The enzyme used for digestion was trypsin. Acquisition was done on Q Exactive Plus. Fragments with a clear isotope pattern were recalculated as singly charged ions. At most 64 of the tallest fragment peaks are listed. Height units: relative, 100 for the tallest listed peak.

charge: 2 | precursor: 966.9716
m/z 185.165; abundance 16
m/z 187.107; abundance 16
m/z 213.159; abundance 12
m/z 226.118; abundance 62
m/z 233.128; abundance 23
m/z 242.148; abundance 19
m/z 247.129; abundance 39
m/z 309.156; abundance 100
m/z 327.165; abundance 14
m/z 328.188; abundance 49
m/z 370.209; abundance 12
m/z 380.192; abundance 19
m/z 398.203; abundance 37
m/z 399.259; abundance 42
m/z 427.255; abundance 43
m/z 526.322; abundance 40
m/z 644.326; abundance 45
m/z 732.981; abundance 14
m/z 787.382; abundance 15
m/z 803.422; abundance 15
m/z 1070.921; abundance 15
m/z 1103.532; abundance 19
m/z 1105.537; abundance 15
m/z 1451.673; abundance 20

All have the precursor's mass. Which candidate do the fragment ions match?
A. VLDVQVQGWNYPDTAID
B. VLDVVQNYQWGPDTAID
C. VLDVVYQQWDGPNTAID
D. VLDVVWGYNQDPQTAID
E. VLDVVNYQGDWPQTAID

E, namely VLDVVNYQGDWPQTAID. Tally of matched b and y ions: 4 for A, 5 for B, 5 for C, 6 for D and 8 for E.

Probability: 0.99
Fragment assignments:
ion	m/z
a2	185.165
b2	213.159
y2	247.129
internal-PQT-H2O	309.156
internal-PQT	327.165
b3	328.188
internal-PQTA	398.203
a4	399.259
b4	427.255
b5	526.322
y6	644.326
b7	803.422
b10	1103.532